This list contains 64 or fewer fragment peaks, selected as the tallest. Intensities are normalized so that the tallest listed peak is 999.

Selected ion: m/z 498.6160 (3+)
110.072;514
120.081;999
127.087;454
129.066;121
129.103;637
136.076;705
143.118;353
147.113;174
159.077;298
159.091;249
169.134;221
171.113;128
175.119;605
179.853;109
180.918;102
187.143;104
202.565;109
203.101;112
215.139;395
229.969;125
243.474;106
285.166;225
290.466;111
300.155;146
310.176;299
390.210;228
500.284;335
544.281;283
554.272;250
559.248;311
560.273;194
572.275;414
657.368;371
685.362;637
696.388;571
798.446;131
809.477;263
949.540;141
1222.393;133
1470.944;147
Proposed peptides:
1) RQE[Carbamidomethyl]TLLTTAIYK (confidence 0.70)
Measured neutral mass: 1492.826 Da
Marked peaks: y1-H2O (129.103), immonium Y (136.076), y1 (147.113), b2 (285.166), y2 (310.176), a4 (544.281), b4-H2O (554.272), b4 (572.275), a5 (657.368), b5 (685.362), y6 (696.388), b6 (798.446), y7 (809.477)

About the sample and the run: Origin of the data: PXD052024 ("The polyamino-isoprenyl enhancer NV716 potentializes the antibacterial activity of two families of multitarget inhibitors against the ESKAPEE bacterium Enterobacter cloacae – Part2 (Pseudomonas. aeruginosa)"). organism=Pseudomonas aeruginosa BWHPSA046. Sample conditions: strain: PAO1; material: total cell lysate; extract: streptavidin enrichment of desthiobiotin-clicked proteins. Proteins were proteolysed with trypsin. Data were collected on Q Exactive Plus. Fragment m/z values are singly charged equivalents where a charge could be assigned, and as recorded otherwise.